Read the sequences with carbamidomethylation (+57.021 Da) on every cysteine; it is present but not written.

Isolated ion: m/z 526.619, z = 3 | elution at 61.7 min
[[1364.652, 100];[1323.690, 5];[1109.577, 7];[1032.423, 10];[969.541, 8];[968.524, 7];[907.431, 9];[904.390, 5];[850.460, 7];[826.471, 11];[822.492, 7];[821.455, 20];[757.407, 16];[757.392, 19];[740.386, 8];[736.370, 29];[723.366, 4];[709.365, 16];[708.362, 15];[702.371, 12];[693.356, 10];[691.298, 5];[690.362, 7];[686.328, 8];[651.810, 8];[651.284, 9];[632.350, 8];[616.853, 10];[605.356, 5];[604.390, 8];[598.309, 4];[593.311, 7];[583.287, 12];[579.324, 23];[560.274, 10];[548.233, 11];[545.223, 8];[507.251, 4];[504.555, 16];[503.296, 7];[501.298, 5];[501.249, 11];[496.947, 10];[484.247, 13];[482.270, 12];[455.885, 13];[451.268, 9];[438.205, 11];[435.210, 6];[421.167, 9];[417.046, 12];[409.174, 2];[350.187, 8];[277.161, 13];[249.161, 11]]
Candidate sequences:
  QKPQQFIEQYLR (99%)
Mods: none; Elemental formula: C72H112N20O20; Share of listed intensity explained: 26%; Bond coverage: 7 of 11; Source protein: YkgJ family cysteine cluster protein (SAMN05444388_1113, A0A1M5T644); Residues: 79-90; Species: Flavobacterium johnsoniae; Precursor neutral mass: 1576.835 Da; Order not fixed by the main ion series: Q1-Q4, Y10-L11
Marked peaks: 451.268 [y3] | 482.270 [b4] | 501.249 [int PQQF] | 579.324 [y4] | 593.311 [b5-NH3] | 690.362 [y5-H2O] | 693.356 [b11-H2O^2] | 702.371 [b11^2] | 708.362 [y5] | 740.386 [b6-NH3] | 757.392 [b6] | 821.455 [y6] | 968.524 [y7] | 1109.577 [b9-H2O]

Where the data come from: Taxon: Flavobacterium johnsoniae. Sample conditions: medium: CYE medium. Enzyme used for proteolysis: trypsin. Instrument: timsTOF Pro.